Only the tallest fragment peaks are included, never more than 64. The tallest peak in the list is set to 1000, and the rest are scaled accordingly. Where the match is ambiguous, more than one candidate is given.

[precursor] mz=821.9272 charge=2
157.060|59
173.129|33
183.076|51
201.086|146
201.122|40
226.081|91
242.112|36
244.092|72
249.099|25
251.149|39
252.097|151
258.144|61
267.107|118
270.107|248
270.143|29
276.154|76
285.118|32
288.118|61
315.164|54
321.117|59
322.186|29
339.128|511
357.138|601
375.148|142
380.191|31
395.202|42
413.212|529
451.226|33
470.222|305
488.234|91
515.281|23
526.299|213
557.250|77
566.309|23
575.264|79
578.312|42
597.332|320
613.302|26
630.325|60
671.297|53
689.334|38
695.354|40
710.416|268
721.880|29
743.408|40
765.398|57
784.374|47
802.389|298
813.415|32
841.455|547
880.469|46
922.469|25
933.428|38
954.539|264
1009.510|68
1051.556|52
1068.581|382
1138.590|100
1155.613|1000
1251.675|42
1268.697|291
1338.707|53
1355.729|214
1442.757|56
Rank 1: (ac)-ASSSLSNLMLAIHEK
Est. probability: 0.99
Could also be: n/a
Calculated mass: 1641.8396 Da
Bond coverage: 13 of 14
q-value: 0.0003
From protein: Vacuolar-sorting protein BRO1 (BRO1, F4HXZ1)
Species: Arabidopsis thaliana
Peak annotations: 276.15 [y2+] | 413.21 [y3+] | 526.30 [y4+] | 597.33 [y5+] | 710.42 [y6+] | 841.46 [y7+] | 954.54 [y8+] | 1068.58 [y9+] | 1155.61 [y10+] | 578.31 [y10++] | 1268.70 [y11+] | 1355.73 [y12+] | 1442.76 [y13+] | 721.88 [y13++] | 765.40 [y14++] | 201.09 [b2+] | 288.12 [b3+] | 375.15 [b4+] | 488.23 [b5+] | 575.26 [b6+] | 802.39 [b8+] | 933.43 [b9+] | 258.14 [y2-H2O+] | 395.20 [y3-H2O+] | 1051.56 [y9-NH3+] | 1138.59 [y10-NH3+] | 1251.68 [y11-NH3+] | 1338.71 [y12-NH3+] | 183.08 [b2-H2O+] | 270.11 [b3-H2O+] | 357.14 [b4-H2O+] | 470.22 [b5-H2O+] | 557.25 [b6-H2O+] | 671.30 [b7-H2O+] | 784.37 [b8-H2O+] | 813.42 [prec-NH3++] | 173.13 [SL-CO internal] | 201.12 [SL internal] | 249.10 [HE-H2O internal] | 251.15 [IH internal] | 267.11 [HE internal] | 315.16 [LSN internal] | 322.19 [AIH internal] | 380.19 [IHE internal] | 451.23 [AIHE internal]

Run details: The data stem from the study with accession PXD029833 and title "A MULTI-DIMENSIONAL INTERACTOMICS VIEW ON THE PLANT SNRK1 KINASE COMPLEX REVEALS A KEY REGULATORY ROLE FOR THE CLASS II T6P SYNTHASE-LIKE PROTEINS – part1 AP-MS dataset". This sample is of Arabidopsis thaliana origin. Enzyme: trypsin.